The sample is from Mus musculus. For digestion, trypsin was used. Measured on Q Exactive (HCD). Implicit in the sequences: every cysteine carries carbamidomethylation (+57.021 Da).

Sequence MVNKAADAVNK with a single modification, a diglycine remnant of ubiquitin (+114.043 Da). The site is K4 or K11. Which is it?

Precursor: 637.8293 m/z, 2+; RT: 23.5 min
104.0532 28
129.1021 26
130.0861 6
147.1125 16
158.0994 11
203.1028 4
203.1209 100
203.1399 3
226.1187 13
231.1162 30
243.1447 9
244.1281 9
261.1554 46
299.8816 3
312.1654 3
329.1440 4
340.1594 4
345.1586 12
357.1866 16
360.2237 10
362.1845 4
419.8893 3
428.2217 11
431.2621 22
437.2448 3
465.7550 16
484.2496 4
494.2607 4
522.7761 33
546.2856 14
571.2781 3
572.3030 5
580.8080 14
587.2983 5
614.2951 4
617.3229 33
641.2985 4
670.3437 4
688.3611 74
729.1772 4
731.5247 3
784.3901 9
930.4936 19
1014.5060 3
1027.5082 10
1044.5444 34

Take y4 at 431.2621, y6 at 617.3229 and y7 at 688.3611: this evidence fits K4 and not K11. K4 carries the modification: MVNK[GG]AADAVNK.

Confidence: confident, 99%
Peak identities: 203.1209 is a2, 688.3611 is y7, 261.1554 is y2, 1044.5444 is y9, 617.3229 is y6, 522.7761 is y9(2+), 231.1162 is b2, 104.0532 is M immonium, 129.1021 is y1-H2O, 431.2621 is y4, 930.4936 is y8, 357.1866 is NK[GG] internal, 147.1125 is y1, 465.7550 is y8(2+), 546.2856 is y5, 345.1586 is b3, 428.2217 is NK[GG]A internal, 1027.5082 is y9-NH3, 360.2237 is y3, 244.1281 is y2-NH3, 243.1447 is y2-H2O, 130.0861 is y1-NH3, 572.3030 is y10(2+), 587.2983 is b4, 670.3437 is y7-H2O, 329.1440 is AADA internal, 641.2985 is b5-NH3, 1014.5060 is b9